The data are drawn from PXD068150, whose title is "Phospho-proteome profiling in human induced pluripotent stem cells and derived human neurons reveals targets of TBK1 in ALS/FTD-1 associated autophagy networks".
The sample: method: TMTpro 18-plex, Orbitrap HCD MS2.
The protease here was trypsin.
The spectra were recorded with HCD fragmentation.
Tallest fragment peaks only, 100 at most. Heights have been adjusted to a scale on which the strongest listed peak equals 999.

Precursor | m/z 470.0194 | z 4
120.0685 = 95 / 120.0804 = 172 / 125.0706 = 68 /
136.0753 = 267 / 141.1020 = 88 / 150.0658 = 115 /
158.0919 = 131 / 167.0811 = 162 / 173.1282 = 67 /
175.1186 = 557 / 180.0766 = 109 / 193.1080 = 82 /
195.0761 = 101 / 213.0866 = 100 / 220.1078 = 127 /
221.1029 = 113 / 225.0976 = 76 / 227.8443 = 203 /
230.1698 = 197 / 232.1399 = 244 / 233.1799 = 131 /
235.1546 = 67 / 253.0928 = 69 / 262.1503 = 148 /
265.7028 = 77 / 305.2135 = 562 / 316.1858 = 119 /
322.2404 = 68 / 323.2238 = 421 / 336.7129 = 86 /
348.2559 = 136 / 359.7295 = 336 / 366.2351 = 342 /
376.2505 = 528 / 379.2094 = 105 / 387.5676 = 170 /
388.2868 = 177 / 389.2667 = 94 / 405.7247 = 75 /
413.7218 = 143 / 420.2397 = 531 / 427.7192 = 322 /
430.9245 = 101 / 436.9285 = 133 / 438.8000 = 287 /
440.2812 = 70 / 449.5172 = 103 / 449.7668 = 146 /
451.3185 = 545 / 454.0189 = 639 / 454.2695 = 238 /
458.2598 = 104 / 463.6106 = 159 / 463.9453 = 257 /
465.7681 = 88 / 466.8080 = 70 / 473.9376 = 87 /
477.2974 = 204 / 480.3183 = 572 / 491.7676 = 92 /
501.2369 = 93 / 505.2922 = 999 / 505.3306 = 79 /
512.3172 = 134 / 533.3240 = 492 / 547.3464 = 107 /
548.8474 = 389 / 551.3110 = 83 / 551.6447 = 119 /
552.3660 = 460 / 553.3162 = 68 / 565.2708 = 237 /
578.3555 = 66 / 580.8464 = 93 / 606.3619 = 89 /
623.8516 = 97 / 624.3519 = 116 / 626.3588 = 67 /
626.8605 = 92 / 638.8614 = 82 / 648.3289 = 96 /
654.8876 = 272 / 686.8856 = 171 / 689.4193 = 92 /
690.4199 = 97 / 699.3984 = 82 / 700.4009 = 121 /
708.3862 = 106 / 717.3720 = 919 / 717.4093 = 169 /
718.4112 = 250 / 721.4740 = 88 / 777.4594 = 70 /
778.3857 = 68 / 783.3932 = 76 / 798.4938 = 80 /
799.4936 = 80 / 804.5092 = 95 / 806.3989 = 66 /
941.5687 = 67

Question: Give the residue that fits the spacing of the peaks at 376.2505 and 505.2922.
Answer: The separation is 129.0417, consistent with glutamate (E) at residue mass 129.0426.

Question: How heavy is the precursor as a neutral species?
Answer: Evaluating 4 × (m/z − 1.00728) gives 1876.048 Da.

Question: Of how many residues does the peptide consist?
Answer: Its length is 11 residues.

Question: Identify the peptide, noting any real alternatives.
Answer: [+304.2071]-AEPDHM[+15.9949]VLGK[+304.2071]R
ID confidence: 98%
Other possibilities: none in contention

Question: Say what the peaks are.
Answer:
ion	m/z
y1-NH3	158.0919
y1	175.1186
tag ion	305.2135
a1	348.2559
b1	376.2505
y7+++	387.5676
y4++	389.2667
b5++	427.7192
y5++	438.8000
parent-CH4SO++++	454.0189
parent-CH4SO++++ M+1	454.2695
y9+++	458.2598
a2	477.2974
y6-CH4SO++	480.3183
b6++	501.2369
b2	505.2922
y6++	512.3172
y7-CH4SO++	548.8474
y7++	580.8464
parent+++	626.3588
y9-CH4SO++	654.8876
y9++	686.8856
b4	717.3720